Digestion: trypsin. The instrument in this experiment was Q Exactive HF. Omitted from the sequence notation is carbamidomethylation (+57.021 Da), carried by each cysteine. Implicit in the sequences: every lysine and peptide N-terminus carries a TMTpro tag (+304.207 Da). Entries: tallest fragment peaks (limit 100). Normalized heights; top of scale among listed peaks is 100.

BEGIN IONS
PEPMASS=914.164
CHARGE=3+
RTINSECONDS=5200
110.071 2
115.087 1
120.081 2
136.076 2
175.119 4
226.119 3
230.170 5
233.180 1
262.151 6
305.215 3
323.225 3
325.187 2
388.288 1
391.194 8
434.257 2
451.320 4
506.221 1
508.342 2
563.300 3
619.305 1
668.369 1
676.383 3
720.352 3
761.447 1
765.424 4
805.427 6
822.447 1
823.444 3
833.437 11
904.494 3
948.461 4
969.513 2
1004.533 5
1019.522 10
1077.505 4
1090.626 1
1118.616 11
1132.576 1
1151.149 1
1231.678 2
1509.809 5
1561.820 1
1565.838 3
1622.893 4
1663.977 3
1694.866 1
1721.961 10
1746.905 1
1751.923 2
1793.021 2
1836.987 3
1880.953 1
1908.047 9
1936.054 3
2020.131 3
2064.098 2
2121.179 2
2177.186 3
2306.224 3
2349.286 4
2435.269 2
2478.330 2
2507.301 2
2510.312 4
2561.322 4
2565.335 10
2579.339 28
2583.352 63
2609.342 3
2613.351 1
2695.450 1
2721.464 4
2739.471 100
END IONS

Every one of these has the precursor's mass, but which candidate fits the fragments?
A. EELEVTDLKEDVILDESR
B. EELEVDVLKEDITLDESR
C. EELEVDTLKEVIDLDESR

The answer is B, EELEVDVLKEDITLDESR.

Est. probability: 99%
Interpreted peaks:
mz,ion
175.12,y1
262.15,y2
305.22,tag ion
391.19,y3
434.26,b1
506.22,y4
563.30,b2
619.31,y5
676.38,b3
720.35,y6
805.43,b4
833.44,y7
904.49,b5
948.46,y8
1019.52,b6
1077.51,y9
1231.68,b8
1509.81,y10
1622.89,y11
1663.98,b9
1721.96,y12
1793.02,b10
1836.99,y13
1908.05,b11
1936.05,y14
Probable co-eluting peptide: QLGSAGEGLPQVYYFGPCGK/3 at m/z 912.82, with y1 451.32, y2 508.34, y3 668.37, b5 761.45, y4 765.42, y5 822.45, y6 969.51, b8 1004.53, y7 1132.58